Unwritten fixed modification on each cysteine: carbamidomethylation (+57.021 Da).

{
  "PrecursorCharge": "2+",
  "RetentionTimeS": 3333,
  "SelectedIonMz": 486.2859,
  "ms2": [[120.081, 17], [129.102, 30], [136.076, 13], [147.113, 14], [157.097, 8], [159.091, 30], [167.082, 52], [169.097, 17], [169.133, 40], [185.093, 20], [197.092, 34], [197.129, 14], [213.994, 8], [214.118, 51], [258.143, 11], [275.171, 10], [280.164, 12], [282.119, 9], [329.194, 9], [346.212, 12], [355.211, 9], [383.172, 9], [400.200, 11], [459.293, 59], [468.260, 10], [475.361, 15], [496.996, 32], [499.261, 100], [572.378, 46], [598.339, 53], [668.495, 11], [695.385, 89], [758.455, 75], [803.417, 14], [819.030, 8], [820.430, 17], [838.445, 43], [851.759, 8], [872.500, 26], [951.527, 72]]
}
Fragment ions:
* 129.10 = y1-H2O
* 147.11 = y1
* 159.09 = W immonium
* 197.09 = b2-NH3
* 214.12 = b2
* 258.14 = y2-NH3
* 275.17 = y2
* 346.21 = y3
* 383.17 = b3-NH3
* 400.20 = b3
* 459.29 = y4
* 572.38 = y5
* 758.46 = y6
* 872.50 = y7
What it could be:
- VNWLLAQK [0.99]
Chemical formula: C46H74N12O11
Error: -2.8 ppm
Matched intensity: 37%
Species: Homo sapiens

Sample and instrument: The biological material was derived from Homo sapiens. Fragmentation by HCD.